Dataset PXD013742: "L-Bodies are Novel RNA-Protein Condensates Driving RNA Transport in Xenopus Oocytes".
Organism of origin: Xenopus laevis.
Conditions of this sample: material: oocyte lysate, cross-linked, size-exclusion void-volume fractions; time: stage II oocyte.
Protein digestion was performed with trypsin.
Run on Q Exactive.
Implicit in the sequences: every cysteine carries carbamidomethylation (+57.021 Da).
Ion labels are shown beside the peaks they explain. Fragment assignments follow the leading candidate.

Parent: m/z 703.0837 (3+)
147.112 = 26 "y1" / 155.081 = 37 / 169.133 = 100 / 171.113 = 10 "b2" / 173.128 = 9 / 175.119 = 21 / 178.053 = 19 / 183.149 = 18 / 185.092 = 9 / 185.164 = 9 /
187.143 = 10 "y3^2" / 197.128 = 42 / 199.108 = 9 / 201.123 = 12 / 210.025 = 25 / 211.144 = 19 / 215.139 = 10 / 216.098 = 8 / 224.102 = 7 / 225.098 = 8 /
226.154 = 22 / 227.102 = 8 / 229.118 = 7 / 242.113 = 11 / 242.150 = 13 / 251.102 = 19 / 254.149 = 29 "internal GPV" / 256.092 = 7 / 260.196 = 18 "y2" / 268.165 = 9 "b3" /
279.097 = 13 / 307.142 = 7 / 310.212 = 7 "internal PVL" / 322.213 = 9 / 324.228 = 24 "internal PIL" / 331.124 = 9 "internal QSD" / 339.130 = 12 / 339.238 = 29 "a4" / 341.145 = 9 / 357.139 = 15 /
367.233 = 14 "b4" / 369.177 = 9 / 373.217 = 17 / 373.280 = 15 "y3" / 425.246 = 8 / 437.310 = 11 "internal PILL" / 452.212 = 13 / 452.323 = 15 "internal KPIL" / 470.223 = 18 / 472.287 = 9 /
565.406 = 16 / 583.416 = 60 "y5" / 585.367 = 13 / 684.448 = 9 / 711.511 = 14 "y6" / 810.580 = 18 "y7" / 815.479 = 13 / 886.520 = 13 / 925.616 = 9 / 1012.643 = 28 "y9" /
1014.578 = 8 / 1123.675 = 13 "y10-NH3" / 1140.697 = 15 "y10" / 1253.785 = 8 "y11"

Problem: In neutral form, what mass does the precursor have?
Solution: 2106.229 Da, i.e. (m/z − 1.00728) × 3.

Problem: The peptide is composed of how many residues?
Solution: A total of 20 residues.

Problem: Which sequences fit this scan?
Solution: IGPVLDGTTLQSDVKPILLK
Assignment confidence: 99%

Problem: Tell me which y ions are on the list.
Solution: y1, y2, y3, y5, y6, y7, y9, y10 and y11.